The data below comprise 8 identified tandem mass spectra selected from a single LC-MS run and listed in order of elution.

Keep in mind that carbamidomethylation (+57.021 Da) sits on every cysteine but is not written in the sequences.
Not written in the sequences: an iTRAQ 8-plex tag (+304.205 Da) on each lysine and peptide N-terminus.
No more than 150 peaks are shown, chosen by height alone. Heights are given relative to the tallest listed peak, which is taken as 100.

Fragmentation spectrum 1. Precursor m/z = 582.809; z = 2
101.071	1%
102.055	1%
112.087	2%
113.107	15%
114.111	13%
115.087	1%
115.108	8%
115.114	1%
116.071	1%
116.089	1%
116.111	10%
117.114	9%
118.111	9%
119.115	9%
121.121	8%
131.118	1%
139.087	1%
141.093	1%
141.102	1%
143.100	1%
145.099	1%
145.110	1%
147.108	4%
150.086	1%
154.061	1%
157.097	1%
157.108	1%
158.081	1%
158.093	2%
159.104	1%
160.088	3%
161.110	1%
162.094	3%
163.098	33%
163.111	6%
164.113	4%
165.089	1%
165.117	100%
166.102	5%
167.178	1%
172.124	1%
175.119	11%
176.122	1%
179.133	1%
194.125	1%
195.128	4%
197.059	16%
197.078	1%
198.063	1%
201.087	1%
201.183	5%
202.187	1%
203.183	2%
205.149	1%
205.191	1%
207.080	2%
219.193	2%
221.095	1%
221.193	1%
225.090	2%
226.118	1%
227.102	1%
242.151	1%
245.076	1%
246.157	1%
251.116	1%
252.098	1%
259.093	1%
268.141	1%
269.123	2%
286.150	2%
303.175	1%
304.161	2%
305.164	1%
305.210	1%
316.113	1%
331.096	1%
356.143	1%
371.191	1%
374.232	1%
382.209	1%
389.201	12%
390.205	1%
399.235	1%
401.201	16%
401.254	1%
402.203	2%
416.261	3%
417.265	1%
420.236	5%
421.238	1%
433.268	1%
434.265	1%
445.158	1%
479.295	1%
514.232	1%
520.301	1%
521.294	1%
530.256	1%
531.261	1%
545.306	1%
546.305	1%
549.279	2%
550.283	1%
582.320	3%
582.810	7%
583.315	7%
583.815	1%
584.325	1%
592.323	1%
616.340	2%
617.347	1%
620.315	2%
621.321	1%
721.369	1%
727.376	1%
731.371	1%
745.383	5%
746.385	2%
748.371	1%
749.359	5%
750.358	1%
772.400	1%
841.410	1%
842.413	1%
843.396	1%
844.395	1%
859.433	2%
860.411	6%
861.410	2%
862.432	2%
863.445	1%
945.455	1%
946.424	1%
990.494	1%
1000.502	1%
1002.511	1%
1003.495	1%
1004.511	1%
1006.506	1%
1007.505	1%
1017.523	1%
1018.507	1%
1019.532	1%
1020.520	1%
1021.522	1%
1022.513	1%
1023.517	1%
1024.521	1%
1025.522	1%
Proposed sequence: DEAELQR (confidence 0.90)
Elemental formula: C41[13C]7H81N14[15N]O18; Bond coverage: 6 of 6; From protein: 1-deoxy-D-xylulose-5-phosphate synthase (dxs, B0JL88); Species: Microcystis aeruginosa
Peak annotations:
tag reporter 113.107
tag reporter 114.111
y1 175.119
tag reporter 116.111
tag reporter 118.111
tag reporter 119.115
tag reporter 117.114
tag reporter 121.121
tag reporter 115.108
p^2+ iso1 583.315
p^2+ 582.810
b1 420.236
y6 745.383
b4 749.359
y3 416.261
y2-17 286.150
y1-17 158.093
y5 616.340
y6 iso1 746.385
b3 620.315
b2 549.279
b5 862.432
Imm-R-17 112.087
p^2+ iso2 583.815
b4 iso1 750.358
Imm-Q 101.071
Imm-E 102.055
y2 303.175
y3 iso1 417.265
y1 iso1 176.122
y6-18 727.376
b1 iso1 421.238
y5 iso1 617.347
y3-17 399.235
tag reporter 115.114
b3 iso1 621.321
y4 545.306
y1-18 157.108
b6 990.494
tag ion 305.210
a2 521.294
y4 iso1 546.305
a3 592.323
b2 iso1 550.283

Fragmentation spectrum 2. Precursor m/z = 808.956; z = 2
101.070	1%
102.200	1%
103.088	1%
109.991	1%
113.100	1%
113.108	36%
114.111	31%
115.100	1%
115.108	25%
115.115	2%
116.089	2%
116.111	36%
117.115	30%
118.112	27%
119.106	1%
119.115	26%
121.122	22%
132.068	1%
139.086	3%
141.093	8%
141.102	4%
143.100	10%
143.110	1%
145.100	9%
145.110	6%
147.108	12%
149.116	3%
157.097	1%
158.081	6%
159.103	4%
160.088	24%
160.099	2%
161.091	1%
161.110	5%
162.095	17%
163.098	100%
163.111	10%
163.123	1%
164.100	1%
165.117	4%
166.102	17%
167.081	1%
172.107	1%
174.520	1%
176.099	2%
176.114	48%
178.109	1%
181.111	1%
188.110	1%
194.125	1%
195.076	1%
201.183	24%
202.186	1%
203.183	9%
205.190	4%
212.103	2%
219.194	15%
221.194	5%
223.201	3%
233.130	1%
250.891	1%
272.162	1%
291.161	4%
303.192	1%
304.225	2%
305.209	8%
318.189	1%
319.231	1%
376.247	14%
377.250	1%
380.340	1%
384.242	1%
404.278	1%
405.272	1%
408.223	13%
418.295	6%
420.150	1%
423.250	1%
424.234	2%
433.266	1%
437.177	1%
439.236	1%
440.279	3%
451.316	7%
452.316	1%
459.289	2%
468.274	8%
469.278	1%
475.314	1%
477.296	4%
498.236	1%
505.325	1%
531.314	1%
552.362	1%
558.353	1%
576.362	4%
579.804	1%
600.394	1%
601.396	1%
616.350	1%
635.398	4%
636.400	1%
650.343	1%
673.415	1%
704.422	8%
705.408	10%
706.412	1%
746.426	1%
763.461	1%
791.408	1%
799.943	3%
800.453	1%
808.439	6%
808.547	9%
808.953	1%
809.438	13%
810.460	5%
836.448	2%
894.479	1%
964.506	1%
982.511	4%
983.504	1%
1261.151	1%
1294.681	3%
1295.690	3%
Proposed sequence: ATVEMQTTK (confidence 0.90)
Elemental formula: C55[13C]14H121N17[15N]2O22S; Bond coverage: 8 of 8; From protein: peptidylprolyl isomerase (MAE_13090, B0JTU3); Species: Microcystis aeruginosa
Peak annotations:
tag reporter 116.111
tag reporter 113.108
tag reporter 114.111
tag reporter 117.115
tag reporter 118.112
tag reporter 119.115
tag reporter 115.108
tag reporter 121.122
b1 376.247
b4 705.408
tag ion 305.209
y1 451.316
y3-18 635.398
b2 477.296
b3 576.362
p-18^2+ 799.943
b2-18 459.289
b5 836.448
tag reporter 115.115
b3-18 558.353
b4 iso1 706.412
y4-18 763.461
y2 552.362
b1 iso1 377.250
y3-18 iso1 636.400
tag reporter 119.106
b6 964.506
p^2+ 808.953
Imm-Q 101.070
y1 iso1 452.316

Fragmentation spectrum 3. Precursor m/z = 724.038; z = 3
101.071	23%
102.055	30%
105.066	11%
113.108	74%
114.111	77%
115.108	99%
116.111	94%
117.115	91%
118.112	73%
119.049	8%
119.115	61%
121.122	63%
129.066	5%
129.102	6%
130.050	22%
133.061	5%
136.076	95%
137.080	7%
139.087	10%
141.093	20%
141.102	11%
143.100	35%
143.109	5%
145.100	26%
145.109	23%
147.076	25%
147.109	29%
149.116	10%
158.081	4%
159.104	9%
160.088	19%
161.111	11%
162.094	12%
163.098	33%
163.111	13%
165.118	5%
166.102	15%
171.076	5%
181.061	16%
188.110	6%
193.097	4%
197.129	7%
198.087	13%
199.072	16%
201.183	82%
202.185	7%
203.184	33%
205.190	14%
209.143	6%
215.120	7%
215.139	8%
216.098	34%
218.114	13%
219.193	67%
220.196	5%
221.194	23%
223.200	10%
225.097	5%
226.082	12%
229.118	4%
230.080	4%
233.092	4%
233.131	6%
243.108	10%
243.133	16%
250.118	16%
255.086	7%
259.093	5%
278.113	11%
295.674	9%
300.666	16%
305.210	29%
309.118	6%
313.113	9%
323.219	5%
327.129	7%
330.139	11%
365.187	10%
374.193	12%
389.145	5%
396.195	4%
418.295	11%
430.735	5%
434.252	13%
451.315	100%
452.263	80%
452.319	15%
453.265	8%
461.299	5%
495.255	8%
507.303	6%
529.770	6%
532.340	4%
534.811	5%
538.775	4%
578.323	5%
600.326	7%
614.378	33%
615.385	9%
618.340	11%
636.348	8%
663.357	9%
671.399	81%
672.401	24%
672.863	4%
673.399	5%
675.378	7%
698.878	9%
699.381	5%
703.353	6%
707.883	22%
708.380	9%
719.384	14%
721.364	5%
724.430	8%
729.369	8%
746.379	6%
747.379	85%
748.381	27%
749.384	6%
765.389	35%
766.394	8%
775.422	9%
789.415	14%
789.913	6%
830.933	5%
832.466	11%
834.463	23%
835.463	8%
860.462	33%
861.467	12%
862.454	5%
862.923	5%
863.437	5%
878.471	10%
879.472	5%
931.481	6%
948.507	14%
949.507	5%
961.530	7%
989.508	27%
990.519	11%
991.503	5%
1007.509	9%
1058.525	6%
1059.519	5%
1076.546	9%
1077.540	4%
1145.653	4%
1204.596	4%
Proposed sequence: ETTEIESQNYGYK (confidence 0.99)
Elemental formula: C81[13C]14H148N22[15N]2O33; Bond coverage: 10 of 12; From protein: Photosystem II protein D1 (psbA1, B0JIS8); Species: Microcystis aeruginosa
Peak annotations:
y1 451.315
tag reporter 115.108
Imm-Y 136.076
tag reporter 116.111
tag reporter 117.115
b4-18 747.379
y3 671.399
tag reporter 114.111
tag reporter 113.108
tag reporter 118.112
tag reporter 121.122
tag reporter 119.115
b4 765.389
y2 614.378
b5-18 860.462
Imm-E 102.055
tag ion 305.210
b4-18 iso1 748.381
b6-18 989.508
y3 iso1 672.401
Imm-Q 101.071
y4 834.463
y1 iso1 452.319
y5 948.507
b1 434.252
b5-18 iso1 861.467
b6-18 iso1 990.519
b3-18 618.340
int(SQN) 330.139
b5 878.471
b6 1007.509
y2 iso1 615.385
b3 636.348
b4 iso1 766.394
y4 iso1 835.463
Imm-Y iso1 137.080
y5-17 931.481
b4-18 iso2 749.384
a2 507.303
y5 iso1 949.507
y3 iso2 673.399
b5 iso1 879.472
b8-18 1204.596

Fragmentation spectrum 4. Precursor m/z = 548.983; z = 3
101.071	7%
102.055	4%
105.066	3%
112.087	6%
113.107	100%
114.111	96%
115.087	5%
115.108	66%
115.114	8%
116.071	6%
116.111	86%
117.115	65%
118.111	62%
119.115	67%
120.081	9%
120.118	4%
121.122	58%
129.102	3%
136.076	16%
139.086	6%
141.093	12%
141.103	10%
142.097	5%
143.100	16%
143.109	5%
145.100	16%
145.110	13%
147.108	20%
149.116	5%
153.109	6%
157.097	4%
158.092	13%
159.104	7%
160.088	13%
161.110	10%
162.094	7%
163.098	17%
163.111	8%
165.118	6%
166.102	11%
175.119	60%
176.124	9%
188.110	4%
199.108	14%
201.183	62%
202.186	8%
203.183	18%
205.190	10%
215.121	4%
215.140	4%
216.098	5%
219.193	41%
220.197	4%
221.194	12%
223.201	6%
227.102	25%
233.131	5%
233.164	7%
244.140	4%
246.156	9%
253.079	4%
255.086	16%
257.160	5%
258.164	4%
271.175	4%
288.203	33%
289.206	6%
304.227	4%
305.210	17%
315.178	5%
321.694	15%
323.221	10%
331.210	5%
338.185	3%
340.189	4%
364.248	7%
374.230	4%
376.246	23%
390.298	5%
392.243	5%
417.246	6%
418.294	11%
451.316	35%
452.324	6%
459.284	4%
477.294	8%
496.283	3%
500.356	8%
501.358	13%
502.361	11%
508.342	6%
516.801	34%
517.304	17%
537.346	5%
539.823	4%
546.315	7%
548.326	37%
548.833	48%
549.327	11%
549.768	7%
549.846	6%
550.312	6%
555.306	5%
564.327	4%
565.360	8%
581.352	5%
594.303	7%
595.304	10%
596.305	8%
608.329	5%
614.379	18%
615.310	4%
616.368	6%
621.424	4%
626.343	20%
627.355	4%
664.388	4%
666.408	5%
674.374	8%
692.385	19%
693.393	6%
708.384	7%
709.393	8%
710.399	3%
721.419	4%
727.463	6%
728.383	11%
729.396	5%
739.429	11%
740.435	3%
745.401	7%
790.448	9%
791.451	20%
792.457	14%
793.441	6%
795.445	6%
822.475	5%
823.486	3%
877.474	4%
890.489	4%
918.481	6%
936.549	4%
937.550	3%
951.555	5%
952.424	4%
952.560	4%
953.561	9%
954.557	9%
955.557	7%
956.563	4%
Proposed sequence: ATSQPEIYK (confidence 0.99)
Elemental formula: C60[13C]14H121N17[15N]2O22; Bond coverage: 7 of 8; From protein: Pyruvate dehydrogenase E1 component subunit alpha (pdhA, B0JTH0); Species: Microcystis aeruginosa
Peak annotations:
tag reporter 113.107
tag reporter 114.111
tag reporter 116.111
tag reporter 119.115
tag reporter 115.108
tag reporter 117.115
tag reporter 118.111
tag reporter 121.122
y1 451.316
b1 376.246
y8-18^2+ 626.343
b4 692.385
y2 614.379
tag ion 305.210
Imm-Y 136.076
y5 953.561
y5 iso1 954.557
b4-18 674.374
b2 477.294
tag reporter 115.114
Imm-Q 101.071
y5 iso2 955.557
b3-18 546.315
b6 918.481
y3 727.463
b4 iso1 693.393
Imm-E 102.055
b2-18 459.284
tag reporter 120.118
a4 664.388
b3 564.327
a6 890.489
y5 iso3 956.563

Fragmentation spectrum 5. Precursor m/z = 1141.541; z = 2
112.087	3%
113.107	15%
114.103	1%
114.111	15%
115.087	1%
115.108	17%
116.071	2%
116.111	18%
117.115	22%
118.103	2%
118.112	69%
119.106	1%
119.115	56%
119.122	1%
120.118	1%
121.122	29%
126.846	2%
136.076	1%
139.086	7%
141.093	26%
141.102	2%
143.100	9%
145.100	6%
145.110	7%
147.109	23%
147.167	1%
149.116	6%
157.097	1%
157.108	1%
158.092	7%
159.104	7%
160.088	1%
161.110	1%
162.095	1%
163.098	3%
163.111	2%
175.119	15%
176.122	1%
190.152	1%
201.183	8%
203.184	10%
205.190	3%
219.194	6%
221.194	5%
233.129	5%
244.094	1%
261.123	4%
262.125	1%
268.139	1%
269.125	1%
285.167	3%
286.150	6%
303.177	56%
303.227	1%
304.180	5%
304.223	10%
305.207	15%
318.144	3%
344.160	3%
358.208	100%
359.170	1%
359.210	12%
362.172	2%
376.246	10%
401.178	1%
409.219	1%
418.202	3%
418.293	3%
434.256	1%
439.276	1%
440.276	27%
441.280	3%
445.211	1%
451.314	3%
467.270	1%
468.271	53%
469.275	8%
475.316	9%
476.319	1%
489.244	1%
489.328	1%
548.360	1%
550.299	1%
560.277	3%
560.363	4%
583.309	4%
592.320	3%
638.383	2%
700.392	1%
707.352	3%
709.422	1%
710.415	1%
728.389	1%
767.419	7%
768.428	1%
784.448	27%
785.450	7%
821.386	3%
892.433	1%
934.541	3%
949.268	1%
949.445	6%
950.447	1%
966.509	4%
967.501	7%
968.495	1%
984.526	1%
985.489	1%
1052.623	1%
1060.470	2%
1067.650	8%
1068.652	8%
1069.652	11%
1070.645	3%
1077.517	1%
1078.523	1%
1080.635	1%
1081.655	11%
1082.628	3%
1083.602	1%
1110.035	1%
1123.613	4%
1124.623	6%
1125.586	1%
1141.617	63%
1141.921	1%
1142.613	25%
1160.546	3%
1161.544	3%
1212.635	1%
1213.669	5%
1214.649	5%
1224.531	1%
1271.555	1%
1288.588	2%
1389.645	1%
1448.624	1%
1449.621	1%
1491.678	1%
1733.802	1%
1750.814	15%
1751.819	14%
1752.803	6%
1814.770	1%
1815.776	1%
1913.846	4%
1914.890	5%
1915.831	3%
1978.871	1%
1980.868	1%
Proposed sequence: YPYTTQM(+15.99)QGANFAADQR (confidence 0.99)
Elemental formula: C92[13C]7H148N27[15N]O32S; Bond coverage: 13 of 16; From protein: Phycocyanin alpha subunit (cpcA1, B0JHB6); Species: Microcystis aeruginosa
Peak annotations:
tag reporter 118.112
y2 303.177
tag reporter 119.115
b1 468.271
tag reporter 121.122
a1 440.276
tag reporter 117.115
tag reporter 116.111
tag reporter 115.108
tag reporter 113.107
tag reporter 114.111
y1 175.119
y16-64 1750.814
y16-64 iso1 1751.819
b1 iso1 469.275
y1-17 158.092
y9 949.445
y2-17 286.150
y2 iso1 304.180
y11-64 1160.546
y5 560.277
Imm-R-17 112.087
y3 418.202
a1 iso1 441.280
y7 821.386
int(PYT-18) 344.160
y6 707.352
y2-18 285.167
y11-64 iso1 1161.544
y10-17 1060.470
int(PYT) 362.172
tag reporter 118.103
y13-64 1389.645
y10 1077.517
tag reporter 119.122
tag reporter 114.103
tag reporter 119.106
y9 iso1 950.447
y3-17 401.178
y4 489.244
a3 700.392
Imm-Y 136.076
b3 728.389
y8 892.433
y11 1224.531
y1 iso1 176.122
tag reporter 120.118
y10 iso1 1078.523
y1-18 157.108

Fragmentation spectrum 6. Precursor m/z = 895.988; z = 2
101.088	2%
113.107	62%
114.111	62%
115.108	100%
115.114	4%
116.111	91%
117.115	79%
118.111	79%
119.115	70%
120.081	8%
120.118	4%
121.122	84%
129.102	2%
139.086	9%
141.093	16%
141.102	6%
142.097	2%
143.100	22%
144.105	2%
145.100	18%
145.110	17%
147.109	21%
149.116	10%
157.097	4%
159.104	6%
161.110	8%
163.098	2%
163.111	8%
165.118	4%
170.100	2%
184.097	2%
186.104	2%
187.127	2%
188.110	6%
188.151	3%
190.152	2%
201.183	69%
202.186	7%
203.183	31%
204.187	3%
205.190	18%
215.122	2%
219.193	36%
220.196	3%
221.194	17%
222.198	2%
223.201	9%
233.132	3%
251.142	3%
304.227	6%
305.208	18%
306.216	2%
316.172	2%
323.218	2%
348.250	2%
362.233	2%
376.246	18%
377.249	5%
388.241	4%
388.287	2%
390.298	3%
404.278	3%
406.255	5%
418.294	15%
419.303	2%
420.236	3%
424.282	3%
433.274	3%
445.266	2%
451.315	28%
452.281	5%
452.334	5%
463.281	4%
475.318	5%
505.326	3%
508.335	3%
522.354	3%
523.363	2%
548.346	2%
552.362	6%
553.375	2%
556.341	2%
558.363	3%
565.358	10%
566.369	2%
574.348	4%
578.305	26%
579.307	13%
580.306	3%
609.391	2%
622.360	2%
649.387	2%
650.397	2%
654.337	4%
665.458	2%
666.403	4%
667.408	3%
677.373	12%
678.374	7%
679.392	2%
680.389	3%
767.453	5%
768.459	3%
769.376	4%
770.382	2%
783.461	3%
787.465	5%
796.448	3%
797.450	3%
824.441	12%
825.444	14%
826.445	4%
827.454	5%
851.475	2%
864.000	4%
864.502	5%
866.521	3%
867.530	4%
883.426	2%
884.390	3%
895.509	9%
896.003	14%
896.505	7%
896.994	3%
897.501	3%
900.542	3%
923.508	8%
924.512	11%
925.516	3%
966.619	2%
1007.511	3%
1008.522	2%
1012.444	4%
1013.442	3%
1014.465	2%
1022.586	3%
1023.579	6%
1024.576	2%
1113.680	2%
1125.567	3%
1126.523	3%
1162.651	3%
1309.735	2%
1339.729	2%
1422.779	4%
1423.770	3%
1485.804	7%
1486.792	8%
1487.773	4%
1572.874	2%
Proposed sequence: LGM(+15.99)TQIFDNK (confidence 0.90)
Elemental formula: C65[13C]14H131N19[15N]2O23S; Bond coverage: 7 of 9; From protein: Large ribosomal subunit protein uL3 (rplC, B0JI03); Species: Microcystis aeruginosa
Peak annotations:
tag reporter 115.108
tag reporter 116.111
tag reporter 121.122
tag reporter 118.111
tag reporter 117.115
tag reporter 119.115
tag reporter 114.111
tag reporter 113.107
y1 451.315
b1 418.294
p^2+ 896.003
y2 565.358
y5-17 923.508
p^2+ iso1 896.505
b5-64 787.465
y4 827.454
b2 475.318
p-64^2+ iso1 864.502
tag reporter 115.114
p-64^2+ 864.000
tag reporter 120.118
a1 390.298
y3 680.389
b6-64 900.542
b3 622.360

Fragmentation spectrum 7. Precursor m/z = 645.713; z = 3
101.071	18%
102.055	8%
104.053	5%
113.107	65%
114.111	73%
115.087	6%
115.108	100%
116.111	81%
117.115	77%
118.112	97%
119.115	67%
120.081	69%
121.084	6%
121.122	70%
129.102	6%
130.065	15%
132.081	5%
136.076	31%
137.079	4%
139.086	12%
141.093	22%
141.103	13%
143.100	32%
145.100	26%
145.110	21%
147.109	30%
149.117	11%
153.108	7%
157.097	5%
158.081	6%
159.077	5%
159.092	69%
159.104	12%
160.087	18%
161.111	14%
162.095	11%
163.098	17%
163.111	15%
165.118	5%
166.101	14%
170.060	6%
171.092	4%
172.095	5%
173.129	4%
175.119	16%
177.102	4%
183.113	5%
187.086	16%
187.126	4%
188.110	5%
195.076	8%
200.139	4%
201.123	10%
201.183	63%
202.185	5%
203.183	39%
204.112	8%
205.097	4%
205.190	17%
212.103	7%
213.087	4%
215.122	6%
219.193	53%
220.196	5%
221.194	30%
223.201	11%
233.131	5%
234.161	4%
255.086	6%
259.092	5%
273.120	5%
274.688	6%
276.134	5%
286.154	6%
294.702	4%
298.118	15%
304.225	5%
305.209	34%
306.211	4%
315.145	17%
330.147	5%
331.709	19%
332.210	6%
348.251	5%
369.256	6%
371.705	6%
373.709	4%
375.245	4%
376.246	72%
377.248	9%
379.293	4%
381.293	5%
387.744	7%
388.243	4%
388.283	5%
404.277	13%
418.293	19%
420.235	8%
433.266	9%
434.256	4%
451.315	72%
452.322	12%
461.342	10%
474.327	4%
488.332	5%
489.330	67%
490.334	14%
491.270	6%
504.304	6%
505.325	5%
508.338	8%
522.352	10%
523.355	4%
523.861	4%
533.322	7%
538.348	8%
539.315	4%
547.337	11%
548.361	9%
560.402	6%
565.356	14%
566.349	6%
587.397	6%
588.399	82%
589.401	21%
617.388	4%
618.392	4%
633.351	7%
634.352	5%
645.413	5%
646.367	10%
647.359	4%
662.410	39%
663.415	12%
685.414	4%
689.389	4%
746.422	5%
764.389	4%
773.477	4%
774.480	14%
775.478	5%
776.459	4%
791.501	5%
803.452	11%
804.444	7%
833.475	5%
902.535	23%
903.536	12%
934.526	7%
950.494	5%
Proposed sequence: AIVWQVTGNPNK (confidence 0.99)
Elemental formula: C74[13C]14H143N23[15N]2O23; Bond coverage: 11 of 11; From protein: Zinc metalloprotease (MAE_10290, B0JRV1); Species: Microcystis aeruginosa
Peak annotations:
tag reporter 115.108
tag reporter 118.112
b3 588.399
tag reporter 116.111
tag reporter 117.115
tag reporter 114.111
y1 451.315
b1 376.246
tag reporter 121.122
Imm-W 159.092
tag reporter 119.115
b2 489.330
tag reporter 113.107
y3 662.410
tag ion 305.209
b5 902.535
b3 iso1 589.401
y3^2+ 331.709
Imm-Q 101.071
b4 774.480
b2 iso1 490.334
y2 565.356
b5 iso1 903.536
y1 iso1 452.322
y3 iso1 663.415
a2 461.342
b1 iso1 377.248
y6 934.526
a3 560.402
y3^2+ iso1 332.210
b4 iso1 775.478
y5 833.475
a1 348.251
int(TGN) 273.120
y4 776.459
tag ion iso1 306.211

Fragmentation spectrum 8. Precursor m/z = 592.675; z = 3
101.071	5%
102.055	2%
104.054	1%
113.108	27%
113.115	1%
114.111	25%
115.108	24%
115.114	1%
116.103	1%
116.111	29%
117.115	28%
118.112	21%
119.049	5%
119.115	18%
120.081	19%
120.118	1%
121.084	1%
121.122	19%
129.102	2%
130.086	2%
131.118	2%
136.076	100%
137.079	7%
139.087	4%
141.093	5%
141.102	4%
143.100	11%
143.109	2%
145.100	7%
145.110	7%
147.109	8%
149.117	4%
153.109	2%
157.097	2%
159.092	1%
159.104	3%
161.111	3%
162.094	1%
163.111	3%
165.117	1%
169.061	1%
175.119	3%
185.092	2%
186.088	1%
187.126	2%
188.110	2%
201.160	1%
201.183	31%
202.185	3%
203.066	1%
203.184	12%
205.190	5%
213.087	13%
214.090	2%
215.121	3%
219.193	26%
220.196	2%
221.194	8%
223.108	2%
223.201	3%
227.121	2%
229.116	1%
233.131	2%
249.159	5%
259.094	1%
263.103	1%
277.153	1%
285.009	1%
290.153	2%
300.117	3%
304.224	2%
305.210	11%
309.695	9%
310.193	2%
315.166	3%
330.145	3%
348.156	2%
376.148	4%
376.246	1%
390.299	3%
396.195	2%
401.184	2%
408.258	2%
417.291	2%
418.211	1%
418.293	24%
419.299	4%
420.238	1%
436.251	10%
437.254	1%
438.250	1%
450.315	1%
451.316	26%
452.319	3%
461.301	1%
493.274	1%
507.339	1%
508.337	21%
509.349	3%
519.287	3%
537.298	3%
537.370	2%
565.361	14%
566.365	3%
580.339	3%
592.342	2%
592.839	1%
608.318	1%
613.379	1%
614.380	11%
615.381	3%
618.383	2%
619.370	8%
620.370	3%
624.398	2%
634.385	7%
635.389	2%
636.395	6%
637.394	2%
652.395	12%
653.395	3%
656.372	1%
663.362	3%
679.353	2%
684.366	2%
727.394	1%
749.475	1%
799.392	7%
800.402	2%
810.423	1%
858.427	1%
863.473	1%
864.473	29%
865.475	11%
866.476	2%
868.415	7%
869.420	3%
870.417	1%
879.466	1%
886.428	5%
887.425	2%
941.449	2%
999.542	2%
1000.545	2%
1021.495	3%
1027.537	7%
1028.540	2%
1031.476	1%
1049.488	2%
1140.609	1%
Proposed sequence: LFSPDYLQGK (confidence 0.99)
Elemental formula: C69[13C]14H130N18[15N]2O22; Bond coverage: 8 of 9; From protein: UDP-N-acetylmuramoyl-L-alanyl-D-glutamate--2,6-diaminopimelate ligase (murE, B0JYD6); Species: Microcystis aeruginosa
Peak annotations:
Imm-Y 136.076
tag reporter 116.111
b5 864.473
tag reporter 117.115
tag reporter 113.108
y1 451.316
tag reporter 114.111
tag reporter 115.108
b1 418.293
tag reporter 118.112
y2 508.337
tag reporter 121.122
tag reporter 119.115
b2 565.361
int(PD) 213.087
b3 652.395
tag ion 305.210
b5 iso1 865.475
y3-17 619.370
Imm-Y iso1 137.079
b3-18 634.385
b6 1027.537
y3 636.395
Imm-Q 101.071
int(YL-28) 249.159
b1 iso1 419.299
int(PDY) 376.148
b2 iso1 566.365
b3 iso1 653.395
int(SPD) 300.117
y3-17 iso1 620.370
a1 390.299
y1 iso1 452.319
a6 999.542
b6 iso1 1028.540
b3-18 iso1 635.389
int(PD) iso1 214.090
a2 537.370
y3-18 618.383
b5 iso2 866.476
a6 iso1 1000.545
a3 624.398
int(SP) 185.092
y3 iso1 637.394
int(SP-28) 157.097
int(QG) 186.088
tag reporter 115.114
tag reporter 113.115
y4 749.475
b7 1140.609
tag reporter 120.118
int(YL) 277.153
tag reporter 116.103

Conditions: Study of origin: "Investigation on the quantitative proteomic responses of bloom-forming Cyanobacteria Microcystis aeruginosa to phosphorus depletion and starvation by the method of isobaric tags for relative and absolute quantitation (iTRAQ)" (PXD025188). organism=Microcystis aeruginosa. Sample details: strain: FACHB-905; material: cells; medium: BG-11 with varied phosphorus; time: 7 days; mixed conditions: phosphorus 5.4 mg/L (2 replicates), 0.054 mg/L (3 replicates), 0 mg/L (3 replicates); fraction: SCX fraction 6. The digesting enzyme was trypsin. Spectra from Q Exactive HF, fragmentation method HCD.